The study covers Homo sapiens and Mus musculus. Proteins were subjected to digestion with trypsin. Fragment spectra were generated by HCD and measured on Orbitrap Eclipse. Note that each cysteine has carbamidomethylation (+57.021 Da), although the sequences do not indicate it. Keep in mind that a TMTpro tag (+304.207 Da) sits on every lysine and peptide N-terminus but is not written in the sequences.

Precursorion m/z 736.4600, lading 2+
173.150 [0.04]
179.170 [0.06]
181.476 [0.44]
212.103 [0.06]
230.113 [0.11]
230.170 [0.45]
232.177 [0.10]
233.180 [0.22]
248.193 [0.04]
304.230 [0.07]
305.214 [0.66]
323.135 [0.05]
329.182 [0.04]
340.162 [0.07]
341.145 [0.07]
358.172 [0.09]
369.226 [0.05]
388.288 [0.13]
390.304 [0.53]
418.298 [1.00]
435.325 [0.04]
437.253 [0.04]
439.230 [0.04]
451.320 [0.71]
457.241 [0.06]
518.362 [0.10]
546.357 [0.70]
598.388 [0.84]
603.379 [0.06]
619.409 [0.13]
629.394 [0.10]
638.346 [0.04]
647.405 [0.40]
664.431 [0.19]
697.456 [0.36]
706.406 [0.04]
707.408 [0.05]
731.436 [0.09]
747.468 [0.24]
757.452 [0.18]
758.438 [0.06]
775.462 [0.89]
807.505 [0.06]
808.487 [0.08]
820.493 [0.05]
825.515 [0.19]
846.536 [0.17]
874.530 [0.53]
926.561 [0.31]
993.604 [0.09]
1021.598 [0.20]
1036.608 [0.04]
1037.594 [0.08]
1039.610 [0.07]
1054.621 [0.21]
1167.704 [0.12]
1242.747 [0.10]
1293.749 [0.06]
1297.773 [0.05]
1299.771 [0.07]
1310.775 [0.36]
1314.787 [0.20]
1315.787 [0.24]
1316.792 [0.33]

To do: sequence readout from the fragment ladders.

The precursor at m/z 736.4600 with charge 2+ has a neutral mass of 1470.905 Da.

y series (read from the C-terminus; start 19.018, water plus a proton):
y1 451.320: +432.302 = K(+304.21)
y2 598.388: +147.068 = F
y3 697.456: +99.068 = V
y4 825.515: +128.059 = Q
y5 926.561: +101.046 = T
y6 1054.621: +128.060 = Q
What remains between the final y ion and the whole peptide (MH+)? 417.29 = L/I with the terminal +304.21

b series (read from the N-terminus; start 1.007, a proton):
b1 418.298: +417.291 = L/I with the terminal +304.21
b2 546.357: +128.059 = Q
b3 647.405: +101.048 = T
b4 775.462: +128.057 = Q
b5 874.530: +99.068 = V
b6 1021.598: +147.068 = F
Last b -> MH+ - H2O (whole peptide): 432.30 = K(+304.21)

Result: LQTQVFK, 1470.906 Da (calculated). These steps cannot tell L from I.

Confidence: confident, 99%
Marked peaks: {"b1": 418.298, "b4": 775.462, "y2": 598.388, "y1": 451.320, "b2": 546.357, "cleaved tag": 305.214, "a1": 390.304, "b5": 874.530, "b3": 647.405, "y3": 697.456, "y5": 926.561, "a4": 747.468, "y6": 1054.621, "b6": 1021.598, "y4": 825.515, "b4-H2O": 757.452, "a5": 846.536, "a3": 619.409, "internal QT": 230.113, "a2": 518.362, "b3-H2O": 629.394, "internal QTQ": 358.172, "a6": 993.604, "y6-NH3": 1037.594, "y4-NH3": 808.487, "internal QTQ-H2O": 340.162, "internal QT-H2O": 212.103, "internal QTQV": 457.241, "y4-H2O": 807.505, "b4-NH3": 758.438, "y6-H2O": 1036.608, "internal TQV": 329.182}